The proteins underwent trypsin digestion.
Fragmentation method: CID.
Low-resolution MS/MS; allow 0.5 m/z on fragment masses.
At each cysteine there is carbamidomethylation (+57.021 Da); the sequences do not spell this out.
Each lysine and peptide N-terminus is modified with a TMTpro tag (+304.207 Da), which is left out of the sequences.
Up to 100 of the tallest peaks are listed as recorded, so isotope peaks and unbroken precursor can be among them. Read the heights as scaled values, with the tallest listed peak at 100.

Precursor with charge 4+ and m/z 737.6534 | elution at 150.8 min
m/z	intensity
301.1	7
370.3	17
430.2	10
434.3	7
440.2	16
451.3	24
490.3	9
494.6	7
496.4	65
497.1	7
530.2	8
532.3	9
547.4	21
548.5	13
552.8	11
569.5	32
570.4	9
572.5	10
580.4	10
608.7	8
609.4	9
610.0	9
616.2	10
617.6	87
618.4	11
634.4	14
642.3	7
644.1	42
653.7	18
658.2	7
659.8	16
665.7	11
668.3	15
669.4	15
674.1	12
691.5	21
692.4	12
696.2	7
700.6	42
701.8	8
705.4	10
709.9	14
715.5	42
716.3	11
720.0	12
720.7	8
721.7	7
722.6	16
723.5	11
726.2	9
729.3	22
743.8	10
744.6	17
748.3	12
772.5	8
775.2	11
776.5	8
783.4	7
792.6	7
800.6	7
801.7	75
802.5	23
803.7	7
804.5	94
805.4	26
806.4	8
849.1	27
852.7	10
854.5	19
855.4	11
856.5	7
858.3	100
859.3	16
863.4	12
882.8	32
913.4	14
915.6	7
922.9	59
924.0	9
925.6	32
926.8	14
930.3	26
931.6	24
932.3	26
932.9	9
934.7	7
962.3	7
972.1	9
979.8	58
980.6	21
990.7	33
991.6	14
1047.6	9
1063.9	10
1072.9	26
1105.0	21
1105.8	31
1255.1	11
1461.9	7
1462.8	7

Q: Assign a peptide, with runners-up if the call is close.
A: EISGLWNELDSLKDAVEHQR
How sure: near certain

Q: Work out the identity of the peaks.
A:
- y(6)++, 370.3
- b(1), 434.3
- y(3), 440.2
- b(2), 547.4
- y(4), 569.5
- y(4) M+1, 570.4
- b(8)++, 617.6
- b(3), 634.4
- y(8)++, 644.1
- y(14)+++, 653.7
- y(5), 668.3
- b(4), 691.5
- b(4) M+1, 692.4
- y(9)++, 700.6
- y(15)+++, 715.5
- b(11)++, 775.2
- y(11)-H2O++, 792.6
- y(11)++, 801.7
- b(5), 804.5
- b(5) M+1, 805.4
- y(7), 854.5
- y(7) M+1, 855.4
- y(12)++, 858.3
- b(18)+++, 882.8
- y(13)++, 922.9
- b(19)+++, 925.6
- y(14)++, 979.8
- b(6), 990.7
- b(6) M+1, 991.6
- b(13)++, 1047.6
- y(15)++, 1072.9
- b(17)++, 1255.1
- b(10), 1461.9
- b(10) M+1, 1462.8

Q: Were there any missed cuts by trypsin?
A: Number missed: 1, directly after K13.